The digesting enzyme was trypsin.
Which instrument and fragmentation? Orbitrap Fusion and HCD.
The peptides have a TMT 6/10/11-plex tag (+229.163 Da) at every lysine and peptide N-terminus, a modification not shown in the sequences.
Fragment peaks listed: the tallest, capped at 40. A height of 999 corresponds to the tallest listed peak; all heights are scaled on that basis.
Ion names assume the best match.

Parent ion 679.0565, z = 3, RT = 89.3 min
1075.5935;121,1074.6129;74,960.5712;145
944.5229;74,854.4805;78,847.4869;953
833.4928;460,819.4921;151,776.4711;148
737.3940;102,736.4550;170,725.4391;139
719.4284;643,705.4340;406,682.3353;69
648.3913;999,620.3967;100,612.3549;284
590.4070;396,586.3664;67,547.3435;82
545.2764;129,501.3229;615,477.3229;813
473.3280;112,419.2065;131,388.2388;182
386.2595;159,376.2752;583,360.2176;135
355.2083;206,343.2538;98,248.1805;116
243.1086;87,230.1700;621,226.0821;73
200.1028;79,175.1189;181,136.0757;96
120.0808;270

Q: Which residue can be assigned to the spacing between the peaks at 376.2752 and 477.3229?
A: Gap: 101.0477 | Match: threonine (T) | Residue mass: 101.0477

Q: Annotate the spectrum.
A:
- 376.2752: y_1
- 477.3229: y_2
- 590.4070: y_3
- 705.4340: y_4
- 776.4711: y_5
- 833.4928: y_6
- 1075.5935: y_8
- 388.2388: b_2
- 501.3229: b_3
- 648.3913: b_4
- 719.4284: b_5
- 847.4869: b_6
- 960.5712: b_7
- 1074.6129: b_8
- 944.5229: y_7-17
- 473.3280: a_3
- 620.3967: a_4
- 819.4921: a_6
- 200.1028: int(AQ)
- 243.1086: int(NQ)
- 120.0808: F immonium
- 230.1700: cleaved tag

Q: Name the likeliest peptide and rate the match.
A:
1. SALFAQINQGADITK (confidence 0.99)

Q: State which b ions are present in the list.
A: b2, b3, b4, b5, b6, b7 and b8.